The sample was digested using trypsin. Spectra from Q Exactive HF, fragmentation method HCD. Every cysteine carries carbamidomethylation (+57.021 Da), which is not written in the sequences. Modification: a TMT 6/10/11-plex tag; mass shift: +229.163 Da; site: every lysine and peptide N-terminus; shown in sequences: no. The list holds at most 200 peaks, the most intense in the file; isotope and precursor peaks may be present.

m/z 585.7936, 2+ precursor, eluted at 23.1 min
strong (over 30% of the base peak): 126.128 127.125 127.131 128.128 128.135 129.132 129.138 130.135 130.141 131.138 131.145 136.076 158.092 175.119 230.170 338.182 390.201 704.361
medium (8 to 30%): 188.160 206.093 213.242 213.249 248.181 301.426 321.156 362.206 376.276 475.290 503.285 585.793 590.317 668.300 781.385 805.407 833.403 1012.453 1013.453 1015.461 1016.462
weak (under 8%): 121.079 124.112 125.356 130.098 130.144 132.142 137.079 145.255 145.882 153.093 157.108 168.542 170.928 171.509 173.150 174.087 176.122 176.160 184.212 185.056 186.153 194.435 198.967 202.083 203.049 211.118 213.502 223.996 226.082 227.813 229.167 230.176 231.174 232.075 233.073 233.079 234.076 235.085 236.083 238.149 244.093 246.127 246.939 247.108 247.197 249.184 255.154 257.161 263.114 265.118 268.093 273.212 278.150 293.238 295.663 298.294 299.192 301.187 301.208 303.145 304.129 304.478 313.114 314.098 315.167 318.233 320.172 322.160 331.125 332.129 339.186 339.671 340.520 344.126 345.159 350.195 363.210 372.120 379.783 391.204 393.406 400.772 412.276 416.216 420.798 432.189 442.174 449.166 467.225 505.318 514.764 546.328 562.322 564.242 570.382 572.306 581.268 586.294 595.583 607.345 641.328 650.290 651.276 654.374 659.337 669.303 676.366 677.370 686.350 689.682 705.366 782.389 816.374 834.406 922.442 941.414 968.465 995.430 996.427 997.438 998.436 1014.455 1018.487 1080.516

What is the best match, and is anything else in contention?
* CISNEYR, probability 0.99

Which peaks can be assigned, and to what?
y1: 175.119
y2: 338.182
y3: 467.225
y4: 581.268
y5: 668.300
y6: 781.385
b1: 390.201
b2: 503.285
b3: 590.317
b4: 704.361
b5: 833.403
y1-H2O: 157.108
y1-NH3: 158.092
y2-H2O: 320.172
y2-NH3: 321.156
y4-NH3: 564.242
y5-H2O: 650.290
y5-NH3: 651.276
b3-H2O: 572.306
b4-H2O: 686.350
b5-NH3: 816.374
a1: 362.206
a2: 475.290
a3: 562.322
a4: 676.366
a5: 805.407
prec++: 585.793
int. SN-CO: 174.087
int. SN: 202.083
int. NE-H2O: 226.082
int. NE: 244.093
int. SNE-H2O: 313.114
int. ISN: 315.167
int. SNE: 331.125
Imm-Y: 136.076
intact tag: 230.170
reporter ion: 126.128
reporter ion: 127.125
reporter ion: 127.131
reporter ion: 128.128
reporter ion: 128.135
reporter ion: 129.132
reporter ion: 129.138
reporter ion: 130.135
reporter ion: 130.141
reporter ion: 130.144
reporter ion: 131.138
reporter ion: 131.145
reporter ion isotope: 132.142
Imm-Y isotope: 137.079
y1 isotope: 176.122
intact tag isotope: 231.174
y2-NH3 isotope: 322.160
int. SNE isotope: 332.129
y2 isotope: 339.186
a1 isotope: 363.210
b1 isotope: 391.204
prec++ isotope: 586.294
y5 isotope: 669.303
a4 isotope: 677.370
b4 isotope: 705.366
y6 isotope: 782.389
b5 isotope: 834.406

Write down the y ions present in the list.
y1, y2, y3, y4, y5 and y6.

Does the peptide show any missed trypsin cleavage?
Missed sites: 0.

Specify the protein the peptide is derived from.
Adhesion G protein-coupled receptor B3 (Adgrb3, Q80ZF8), residues 567 to 573.